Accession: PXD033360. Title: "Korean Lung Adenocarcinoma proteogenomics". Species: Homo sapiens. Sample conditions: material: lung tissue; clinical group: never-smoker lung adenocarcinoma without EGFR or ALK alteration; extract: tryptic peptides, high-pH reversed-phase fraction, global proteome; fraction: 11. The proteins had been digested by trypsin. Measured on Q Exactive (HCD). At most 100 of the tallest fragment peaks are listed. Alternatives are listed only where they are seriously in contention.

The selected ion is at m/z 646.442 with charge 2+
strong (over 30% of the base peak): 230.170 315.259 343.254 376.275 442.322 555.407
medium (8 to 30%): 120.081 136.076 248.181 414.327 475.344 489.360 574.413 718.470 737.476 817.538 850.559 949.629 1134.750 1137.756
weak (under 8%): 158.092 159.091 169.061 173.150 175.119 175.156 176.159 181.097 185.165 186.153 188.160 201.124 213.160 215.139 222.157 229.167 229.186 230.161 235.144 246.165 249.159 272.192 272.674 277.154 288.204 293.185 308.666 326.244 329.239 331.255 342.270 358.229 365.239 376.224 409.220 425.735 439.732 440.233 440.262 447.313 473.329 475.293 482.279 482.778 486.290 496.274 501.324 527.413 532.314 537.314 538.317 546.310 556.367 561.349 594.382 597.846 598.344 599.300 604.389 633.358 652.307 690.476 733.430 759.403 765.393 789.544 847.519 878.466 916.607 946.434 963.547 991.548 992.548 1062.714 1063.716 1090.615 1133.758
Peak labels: y1 +K[TMT6plex] = 376.275 | y2 +V = 475.344 | y3 +V = 574.413 | y4 +Y = 737.476 | y5 +L = 850.559 | y6 +V = 949.629 | b1 +[TMT6plex]-L = 343.254 | b2 +V = 442.322 | b3 +L = 555.407 | b4 +Y = 718.470 | b5 +V = 817.538 | b6 +V = 916.607 | a1 = 315.259 | a2 = 414.327 | a3 = 527.413 | a4 = 690.476 | a5 = 789.544 | int VL-CO = 185.165 | int VL = 213.160 | int LY-CO = 249.159 | int LY = 277.154 | int VLY = 376.224 | int VLYV = 475.293 | immonium Y = 136.076 | tag ion = 230.170
Leading candidate: [TMT6plex]-LVLYVVK[TMT6plex]
Conf.: high
Mods: a TMT 6/10/11-plex tag on the N-terminus and a TMT 6/10/11-plex tag on K7
Monoisotopic mass: 1290.8681 Da
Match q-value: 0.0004
Taxon: Homo sapiens
Observed mass: 1290.869 Da
Stretches of unproven order: none